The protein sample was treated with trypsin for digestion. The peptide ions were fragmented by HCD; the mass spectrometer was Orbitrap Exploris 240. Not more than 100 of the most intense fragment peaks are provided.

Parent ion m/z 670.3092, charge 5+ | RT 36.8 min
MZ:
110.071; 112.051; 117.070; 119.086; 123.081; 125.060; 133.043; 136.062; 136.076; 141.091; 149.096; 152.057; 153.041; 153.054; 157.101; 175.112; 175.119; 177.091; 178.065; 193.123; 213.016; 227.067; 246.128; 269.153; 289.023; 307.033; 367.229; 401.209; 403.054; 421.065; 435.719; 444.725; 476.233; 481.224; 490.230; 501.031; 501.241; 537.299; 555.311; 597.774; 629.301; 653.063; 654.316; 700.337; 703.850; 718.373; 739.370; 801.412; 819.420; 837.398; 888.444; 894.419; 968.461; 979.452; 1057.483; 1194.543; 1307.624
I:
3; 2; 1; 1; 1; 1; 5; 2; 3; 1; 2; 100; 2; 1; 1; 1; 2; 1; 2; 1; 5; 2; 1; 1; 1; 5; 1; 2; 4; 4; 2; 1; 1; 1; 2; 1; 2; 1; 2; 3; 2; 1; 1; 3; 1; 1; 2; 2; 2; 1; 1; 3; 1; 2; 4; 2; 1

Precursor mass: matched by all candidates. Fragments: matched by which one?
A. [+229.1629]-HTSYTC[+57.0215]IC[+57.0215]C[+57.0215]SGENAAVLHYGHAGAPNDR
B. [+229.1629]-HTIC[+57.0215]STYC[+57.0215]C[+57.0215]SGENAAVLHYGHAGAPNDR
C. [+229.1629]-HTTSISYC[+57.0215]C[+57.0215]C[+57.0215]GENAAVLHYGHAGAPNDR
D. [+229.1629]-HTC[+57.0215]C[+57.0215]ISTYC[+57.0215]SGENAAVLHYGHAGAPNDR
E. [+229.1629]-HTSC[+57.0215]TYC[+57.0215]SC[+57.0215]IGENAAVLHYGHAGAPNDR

A, [+229.1629]-HTSYTC[+57.0215]IC[+57.0215]C[+57.0215]SGENAAVLHYGHAGAPNDR. b and y ions that find a matching peak: 20 for A, 15 for B, 14 for C, 15 for D and 17 for E.

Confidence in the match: 0.99
Peak annotations: imm. C(cam) = 133.04; y_10 = 1057.48; y_11++ = 597.77; y_9 = 894.42; imm. H = 110.07; imm. Y = 136.08; y_7 = 700.34; b_5-H2O++ = 401.21; y_6 = 629.30; b_6++ = 490.23; y_11 = 1194.54; y_4 = 501.24; y_1 = 175.12; b_5 = 819.42; y_14++ = 739.37; b_3 = 555.31; b_5-H2O = 801.41; b_6 = 979.45; b_4 = 718.37; y_12++ = 654.32; y_13++ = 703.85; y_8 = 837.40; y_12 = 1307.62; b_1 = 367.23; b_3-H2O = 537.30; b_3-H2O++ = 269.15; b_6-H2O++ = 481.22; y_19++ = 968.46